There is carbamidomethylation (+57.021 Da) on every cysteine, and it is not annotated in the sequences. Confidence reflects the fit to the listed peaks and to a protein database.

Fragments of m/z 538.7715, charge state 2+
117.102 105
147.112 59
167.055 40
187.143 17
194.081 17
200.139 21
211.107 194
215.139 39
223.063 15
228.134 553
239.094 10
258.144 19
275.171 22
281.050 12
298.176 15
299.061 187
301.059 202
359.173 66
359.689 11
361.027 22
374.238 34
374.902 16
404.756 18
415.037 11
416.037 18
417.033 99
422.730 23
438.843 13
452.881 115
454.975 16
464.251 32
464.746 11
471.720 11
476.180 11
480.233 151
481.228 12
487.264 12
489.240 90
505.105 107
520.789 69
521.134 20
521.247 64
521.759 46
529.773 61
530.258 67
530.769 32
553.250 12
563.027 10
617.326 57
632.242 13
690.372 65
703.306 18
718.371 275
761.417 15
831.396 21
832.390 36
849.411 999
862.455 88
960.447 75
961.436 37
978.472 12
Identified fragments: 147.112 y1 +K | 275.171 y2 +Q | 374.238 y3 +V | 617.326 y5 +QD | 718.371 y6 +T | 359.689 y6^2 | 849.411 y7 +M | 489.240 y8^2 +Q | 228.134 b2 +VQ | 359.173 b3 +M | 703.306 b6 +TQD | 258.144 y2-NH3 | 831.396 y7-H2O | 832.390 y7-NH3 | 960.447 y8-NH3 | 480.233 y8-H2O^2 | 211.107 b2-NH3 | 200.139 a2 | 530.258 p-NH3^2 | 476.180 internal MTQD
Peptide call: VQMTQDVQK (almost certain)
Calculated mass: 1075.5332 Da
Precursor mass error: -4.4 ppm
Bond coverage: 7 of 8
From protein: ATP-dependent 6-phosphofructokinase, platelet type (PFKP, Q01813)
Residues: 361-369
Precursor neutral mass: 1075.528 Da

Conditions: The sample was prepared from Homo sapiens. Fragment ions were generated by HCD.